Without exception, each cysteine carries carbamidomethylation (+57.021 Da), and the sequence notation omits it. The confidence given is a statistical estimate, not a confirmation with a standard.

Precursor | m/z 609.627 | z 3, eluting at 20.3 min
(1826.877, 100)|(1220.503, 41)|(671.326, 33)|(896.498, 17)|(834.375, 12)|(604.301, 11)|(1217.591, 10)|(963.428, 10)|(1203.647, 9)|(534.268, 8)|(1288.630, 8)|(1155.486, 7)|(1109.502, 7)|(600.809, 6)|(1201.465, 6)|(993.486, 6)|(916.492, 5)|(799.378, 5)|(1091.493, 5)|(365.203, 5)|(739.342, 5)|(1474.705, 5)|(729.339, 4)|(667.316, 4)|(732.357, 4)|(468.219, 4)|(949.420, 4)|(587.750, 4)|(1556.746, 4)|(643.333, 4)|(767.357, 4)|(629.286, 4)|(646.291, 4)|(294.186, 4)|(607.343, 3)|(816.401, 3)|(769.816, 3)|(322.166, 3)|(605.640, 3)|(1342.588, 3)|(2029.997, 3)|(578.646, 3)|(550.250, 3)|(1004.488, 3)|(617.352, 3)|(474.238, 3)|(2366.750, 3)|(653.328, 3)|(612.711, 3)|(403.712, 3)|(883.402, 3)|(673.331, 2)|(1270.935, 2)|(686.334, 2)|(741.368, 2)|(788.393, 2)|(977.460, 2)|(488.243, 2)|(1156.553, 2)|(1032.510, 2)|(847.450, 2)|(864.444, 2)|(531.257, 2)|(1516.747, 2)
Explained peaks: {"y(2)": 294.186, "y(5)": 607.343, "y(7)": 864.444, "y(8)": 993.486, "y(9)": 1156.553, "b(4)": 534.268, "b(5)": 671.326, "b(6)": 834.375, "b(7)": 963.428, "b(10)^2": 667.316, "b(12)^2": 767.357, "y(8)-H2O^2": 488.243, "b(5)-H2O": 653.328, "a(5)": 643.333, "prec": 1826.877}
Call: FRTEHYEEQIEAFK - 99%
Mods: none
Monoisotopic mass: 1825.8635 Da
Explained intensity: 44%
Backbone bonds with an ion: 7 of 13
From protein: Complement component C9 (C9, P02748)
Organism: Homo sapiens
Observed mass: 1825.859 Da
Termini: one end was not made by the enzyme
Residues the ladder does not order: F1-E4, E8-Q9, E11-A12, F13-K14

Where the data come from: The specimen is from Homo sapiens. The protease here was trypsin. The spectra were recorded on maXis.